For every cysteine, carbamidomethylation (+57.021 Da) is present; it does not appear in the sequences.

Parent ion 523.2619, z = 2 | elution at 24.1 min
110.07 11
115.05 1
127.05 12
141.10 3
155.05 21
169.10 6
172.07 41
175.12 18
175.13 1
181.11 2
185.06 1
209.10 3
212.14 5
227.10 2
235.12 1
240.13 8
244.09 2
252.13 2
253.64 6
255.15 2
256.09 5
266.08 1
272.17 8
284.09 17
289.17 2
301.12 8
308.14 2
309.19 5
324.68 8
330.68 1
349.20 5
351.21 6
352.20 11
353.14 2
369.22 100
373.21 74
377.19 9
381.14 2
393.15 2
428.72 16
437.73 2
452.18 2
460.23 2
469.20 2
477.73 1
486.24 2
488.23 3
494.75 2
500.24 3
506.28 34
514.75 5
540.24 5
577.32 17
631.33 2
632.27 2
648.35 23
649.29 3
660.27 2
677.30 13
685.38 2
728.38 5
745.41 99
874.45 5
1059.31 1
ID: GNEPAAHPPR [high]
Mods: none
Bonds covered: 9 of 9
Organism: Homo sapiens
Neutral mass: 1044.509 Da
Peaks accounted for: 175.12 [y(1)] | 272.17 [y(2)] | 369.22 [y(3)] | 506.28 [y(4)] | 577.32 [y(5)] | 289.17 [y(5)++] | 648.35 [y(6)] | 324.68 [y(6)++] | 745.41 [y(7)] | 373.21 [y(7)++] | 874.45 [y(8)] | 437.73 [y(8)++] | 494.75 [y(9)++] | 172.07 [b(2)] | 301.12 [b(3)] | 469.20 [b(5)] | 540.24 [b(6)] | 677.30 [b(7)] | 255.15 [y(2)-NH3] | 351.21 [y(3)-H2O] | 352.20 [y(3)-NH3] | 631.33 [y(6)-NH3] | 728.38 [y(7)-NH3] | 428.72 [y(8)-H2O++] | 486.24 [y(9)-NH3++] | 155.05 [b(2)-NH3] | 284.09 [b(3)-NH3] | 381.14 [b(4)-NH3] | 452.18 [b(5)-NH3] | 660.27 [b(7)-NH3] | 514.75 [prec-NH3++] | 141.10 [internal PA-CO] | 169.10 [internal PA] | 181.11 [internal AH-CO] | 209.10 [internal AH] | 227.10 [internal EP] | 235.12 [internal HP] | 240.13 [internal PAA] | 244.09 [internal NE] | 377.19 [internal PAAH] | 110.07 [imm H]

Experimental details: The biological material was derived from Homo sapiens. The digest was prepared with trypsin. Fragmentation was carried out by HCD.